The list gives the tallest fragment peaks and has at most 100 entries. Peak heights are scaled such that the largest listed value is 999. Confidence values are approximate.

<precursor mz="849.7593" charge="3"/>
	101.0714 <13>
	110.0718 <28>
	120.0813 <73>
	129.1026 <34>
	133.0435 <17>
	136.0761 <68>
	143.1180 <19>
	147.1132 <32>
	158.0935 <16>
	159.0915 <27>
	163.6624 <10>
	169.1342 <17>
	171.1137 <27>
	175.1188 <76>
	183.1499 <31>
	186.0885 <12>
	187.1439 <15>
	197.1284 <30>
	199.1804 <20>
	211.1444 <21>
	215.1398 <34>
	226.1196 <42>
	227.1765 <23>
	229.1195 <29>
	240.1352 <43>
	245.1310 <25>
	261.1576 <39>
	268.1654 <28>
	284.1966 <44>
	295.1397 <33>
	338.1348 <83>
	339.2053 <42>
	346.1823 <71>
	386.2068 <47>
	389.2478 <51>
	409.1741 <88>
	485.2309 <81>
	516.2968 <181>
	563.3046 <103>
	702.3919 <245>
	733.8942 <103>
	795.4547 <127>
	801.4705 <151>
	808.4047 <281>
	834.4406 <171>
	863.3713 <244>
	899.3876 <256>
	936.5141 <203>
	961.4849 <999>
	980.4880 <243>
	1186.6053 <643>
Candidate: LLLGWTMLGDTC(cam)PQC(cam)VSVPLMR, 90%
Modifications: carbamidomethylation on C12 and carbamidomethylation on C15
Chemical formula: C111H183N29O31S4
Precursor mass error: +1.7 ppm
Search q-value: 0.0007
Protein match: Sjogren's syndrome/scleroderma autoantigen 1 (Autoantigen p27) protein (BN1205_063570, B9Q6X5)
Protein positions: 41-62
Neutral mass: 2546.256 Da
Explained peaks: 175.1188 -> y1+ +R, 516.2968 -> y4+ +PLM, 702.3919 -> y6+ +SV, 801.4705 -> y7+ +V, 961.4849 -> y8+ +C(cam), 1186.6053 -> y10+ +PQ, 227.1765 -> b2+ +LL, 158.0935 -> y1-NH3+, 199.1804 -> a2+, 143.1180 -> internal LG-CO, 169.1342 -> internal VP-CO, 171.1137 -> internal LG, 183.1499 -> internal PL-CO, 197.1284 -> internal VP, 211.1444 -> internal PL, 226.1196 -> internal PQ, 245.1310 -> internal ML, 284.1966 -> internal LLG, 346.1823 -> internal TML, 101.0714 -> immonium Q, 133.0435 -> immonium C(cam), 159.0915 -> immonium W

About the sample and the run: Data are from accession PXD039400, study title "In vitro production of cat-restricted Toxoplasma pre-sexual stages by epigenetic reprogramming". Species in the dataset: Homo sapiens and Toxoplasma gondii RH. Conditions of this sample: strain: RH AP2XII-1 mAID / AP2XI-2 mAID; material: infected human foreskin fibroblast cells; genotype: AP2XII-1 and AP2XI-2 conditional double knockdown (auxin-inducible degron); treatment: indole-3-acetic acid (AP2 depletion); time: 48 h; medium: DMEM with 10% fetal bovine serum. Proteolysis: trypsin. Which instrument? Q Exactive HF.